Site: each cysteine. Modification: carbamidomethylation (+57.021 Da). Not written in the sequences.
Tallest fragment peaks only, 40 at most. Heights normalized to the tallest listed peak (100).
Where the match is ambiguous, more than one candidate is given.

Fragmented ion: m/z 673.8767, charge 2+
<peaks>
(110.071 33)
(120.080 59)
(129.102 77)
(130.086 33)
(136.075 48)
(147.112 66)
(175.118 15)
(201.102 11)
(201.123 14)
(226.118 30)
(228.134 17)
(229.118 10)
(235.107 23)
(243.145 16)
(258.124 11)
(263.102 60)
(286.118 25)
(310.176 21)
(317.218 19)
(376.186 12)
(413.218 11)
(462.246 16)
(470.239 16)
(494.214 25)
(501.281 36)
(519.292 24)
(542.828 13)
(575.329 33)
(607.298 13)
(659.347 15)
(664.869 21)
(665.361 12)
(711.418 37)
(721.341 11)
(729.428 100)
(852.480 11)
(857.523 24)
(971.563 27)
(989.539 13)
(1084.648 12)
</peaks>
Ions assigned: 147.112 y1 | 317.218 y3 | 519.292 y4 | 729.428 y6 | 857.523 y7 | 971.563 y8 | 1084.648 y9 | 542.828 y9++ | 263.102 b2 | 376.186 b3 | 129.102 y1-H2O | 130.086 y1-NH3 | 501.281 y4-H2O | 235.107 a2 | 664.869 parent-H2O++ | 665.361 parent-NH3++ | 201.123 int(DL-CO) | 228.134 int(LN) | 229.118 int(DL) | 243.145 int(NK) | 413.218 int(PIW[+15.9949]) | 470.239 int(PIW[+15.9949]G) | 120.080 immonium F
Suggested sequence: FDLNKPIW[+15.9949]GIK
Probability correct: 0.90
PTMs: oxidation on W8 | Elemental formula: C65H99N15O16 | Theoretical neutral mass: 1345.7394 Da | Explained intensity: 66% | Backbone bonds with an ion: 7 of 10 | Residues whose order the peaks leave open: F1-D2, P6-I7, G9-I10

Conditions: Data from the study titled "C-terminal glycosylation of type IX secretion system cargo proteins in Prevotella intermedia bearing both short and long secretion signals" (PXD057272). The sample was prepared from Prevotella intermedia ATCC 25611 = DSM 20706. Recorded for this sample: strain: ATCC 25611; medium: brain-heart infusion and tryptic soy broth with hemin, vitamin K and cysteine; time: 24 h growth. For digestion, trypsin was used. Instrument of acquisition: Orbitrap Fusion Lumos.